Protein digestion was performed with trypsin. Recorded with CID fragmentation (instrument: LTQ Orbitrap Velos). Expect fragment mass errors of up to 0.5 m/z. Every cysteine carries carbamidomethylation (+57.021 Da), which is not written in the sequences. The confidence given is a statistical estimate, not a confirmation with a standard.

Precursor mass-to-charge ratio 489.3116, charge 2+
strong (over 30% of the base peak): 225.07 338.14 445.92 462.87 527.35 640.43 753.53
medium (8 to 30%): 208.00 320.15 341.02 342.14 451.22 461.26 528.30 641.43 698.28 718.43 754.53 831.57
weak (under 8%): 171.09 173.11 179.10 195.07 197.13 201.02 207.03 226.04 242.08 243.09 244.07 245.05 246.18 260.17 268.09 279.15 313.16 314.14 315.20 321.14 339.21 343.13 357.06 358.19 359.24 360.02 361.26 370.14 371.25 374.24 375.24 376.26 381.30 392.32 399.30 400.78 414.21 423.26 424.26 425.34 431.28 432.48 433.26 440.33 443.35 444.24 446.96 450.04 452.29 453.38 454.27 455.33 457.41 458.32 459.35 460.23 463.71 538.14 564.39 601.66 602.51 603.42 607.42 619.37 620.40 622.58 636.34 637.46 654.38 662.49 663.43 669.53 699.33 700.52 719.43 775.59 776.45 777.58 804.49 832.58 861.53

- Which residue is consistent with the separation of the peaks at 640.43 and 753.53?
  It works out to 113.10, which fits leucine or isoleucine (L/I) (residue mass 113.08).

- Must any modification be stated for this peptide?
  No modifications to list.

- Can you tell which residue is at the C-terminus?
  Lysine, K.

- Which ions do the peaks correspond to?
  [(197.13, "a2"), (207.03, "b2-H2O"), (225.07, "b2"), (260.17, "y2"), (320.15, "b3-H2O"), (338.14, "b3"), (342.14, "y3-NH3"), (445.92, "y8++"), (451.22, "b4"), (452.29, "b4 M+1"), (527.35, "y5"), (528.30, "y5 M+1"), (619.37, "b6"), (620.40, "b6 M+1"), (640.43, "y6"), (641.43, "y6 M+1"), (718.43, "b7"), (719.43, "b7 M+1"), (753.53, "y7"), (754.53, "y7 M+1"), (831.57, "b8"), (832.58, "b8 M+1")]

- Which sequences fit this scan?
  SHLIPAVLK
Confidence: 99%
Not ruled out: n/a

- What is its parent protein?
  Lon protease (lon, Q600B5, Mesomycoplasma hyopneumoniae), residues 603 to 611.

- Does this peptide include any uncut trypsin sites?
  Zero.

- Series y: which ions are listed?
  y2, y5, y6, y7 and y8.

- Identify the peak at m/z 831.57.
  At m/z 831.57: b8, corresponding to the first 8 residues (SHLIPAVL), charge 1+.